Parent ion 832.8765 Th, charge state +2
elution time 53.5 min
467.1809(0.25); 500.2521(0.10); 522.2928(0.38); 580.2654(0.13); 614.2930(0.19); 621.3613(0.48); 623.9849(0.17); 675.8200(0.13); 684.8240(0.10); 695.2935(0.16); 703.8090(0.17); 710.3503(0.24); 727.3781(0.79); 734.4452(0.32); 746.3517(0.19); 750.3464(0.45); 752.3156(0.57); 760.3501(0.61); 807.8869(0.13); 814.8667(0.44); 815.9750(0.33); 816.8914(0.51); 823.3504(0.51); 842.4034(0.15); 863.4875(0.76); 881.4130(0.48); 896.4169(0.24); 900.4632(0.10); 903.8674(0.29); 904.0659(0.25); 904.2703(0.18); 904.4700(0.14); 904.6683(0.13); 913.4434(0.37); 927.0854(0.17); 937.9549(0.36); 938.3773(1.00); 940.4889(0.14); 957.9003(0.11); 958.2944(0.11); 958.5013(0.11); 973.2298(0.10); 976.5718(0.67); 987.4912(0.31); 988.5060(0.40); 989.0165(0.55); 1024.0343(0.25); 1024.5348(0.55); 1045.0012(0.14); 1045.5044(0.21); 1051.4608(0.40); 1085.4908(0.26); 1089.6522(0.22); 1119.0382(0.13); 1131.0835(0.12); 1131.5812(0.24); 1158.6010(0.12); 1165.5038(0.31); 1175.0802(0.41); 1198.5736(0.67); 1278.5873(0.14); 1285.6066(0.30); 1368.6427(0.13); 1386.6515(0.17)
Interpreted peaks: 467.1809 is y4+, 580.2654 is y5+ +L, 695.2935 is y6+ +D, 752.3156 is y7+ +G, 823.3504 is y8+ +A, 938.3773 is y9+ +D, 1051.4608 is y10+ +L, 1165.5038 is y11+ +N, 1278.5873 is y12+ +L, 500.2521 is b4+, 614.2930 is b5+ +N, 727.3781 is b6+ +L, 842.4034 is b7+ +D, 913.4434 is b8+ +A, 1085.4908 is b10+ +GD, 1198.5736 is b11+ +L, 1285.6066 is b12+ +S, 1386.6515 is b13+ +T, 710.3503 is b6-NH3+, 896.4169 is b8-NH3+, 1368.6427 is b13-H2O+
Peptide: AWELNLDAGDLSTME (confidence 99%)
Theoretical neutral mass: 1663.7400 Da; Precursor error: -0.9 ppm; Share of listed intensity explained: 37%; Cleavages seen: 11 of 14; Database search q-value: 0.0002; Stretches of unproven order: A1-E3, M14-E15

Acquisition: The sample was taken from Staphylococcus aureus. Sample details: strain: USA300 JE2; material: cells; medium: tryptic soy agar with 100 mM MgCl2; time: 24 h growth; extract: streptavidin enrichment of probe-labelled proteins. Digestion: trypsin. The instrument was LTQ Orbitrap, and the fragmentation method was CID.